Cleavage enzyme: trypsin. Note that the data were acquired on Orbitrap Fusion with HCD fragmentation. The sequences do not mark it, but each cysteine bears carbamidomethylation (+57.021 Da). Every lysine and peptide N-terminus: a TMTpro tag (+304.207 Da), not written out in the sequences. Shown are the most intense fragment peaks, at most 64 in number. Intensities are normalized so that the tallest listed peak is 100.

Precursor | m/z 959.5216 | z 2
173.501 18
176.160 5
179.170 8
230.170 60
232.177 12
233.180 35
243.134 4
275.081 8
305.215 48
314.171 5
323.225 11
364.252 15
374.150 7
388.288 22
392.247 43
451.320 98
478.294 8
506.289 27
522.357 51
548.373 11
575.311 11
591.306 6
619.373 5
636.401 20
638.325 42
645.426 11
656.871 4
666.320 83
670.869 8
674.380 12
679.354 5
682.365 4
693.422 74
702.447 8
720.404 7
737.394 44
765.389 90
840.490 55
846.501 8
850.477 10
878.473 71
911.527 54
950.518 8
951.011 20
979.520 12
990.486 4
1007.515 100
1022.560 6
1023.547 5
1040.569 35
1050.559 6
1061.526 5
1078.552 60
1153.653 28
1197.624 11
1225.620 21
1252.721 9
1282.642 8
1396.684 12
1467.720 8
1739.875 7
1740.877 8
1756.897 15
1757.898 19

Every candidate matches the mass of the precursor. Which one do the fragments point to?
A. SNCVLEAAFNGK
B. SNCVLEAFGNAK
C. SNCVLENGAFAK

Choice B (SNCVLEAFGNAK). Matched b and y ions: 14 for A, 20 for B and 14 for C.

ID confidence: 99%
Fragment ions:
451.320 → y1
522.357 → y2
636.401 → y3
693.422 → y4
840.490 → y5
911.527 → y6
1040.569 → y7
1153.653 → y8
1252.721 → y9
392.247 → b1
506.289 → b2
666.320 → b3
765.389 → b4
878.473 → b5
1007.515 → b6
1078.552 → b7
1225.620 → b8
1282.642 → b9
1396.684 → b10
1467.720 → b11
619.373 → y3-NH3
1022.560 → y7-H2O
1023.547 → y7-NH3
990.486 → b6-NH3
1061.526 → b7-NH3
364.252 → a1
478.294 → a2
638.325 → a3
737.394 → a4
850.477 → a5
979.520 → a6
1050.559 → a7
1197.624 → a8
950.518 → parent-H2O++
951.011 → parent-NH3++
243.134 → LE internal
275.081 → NC internal
314.171 → LEA internal
374.150 → NCV internal
305.215 → cleaved tag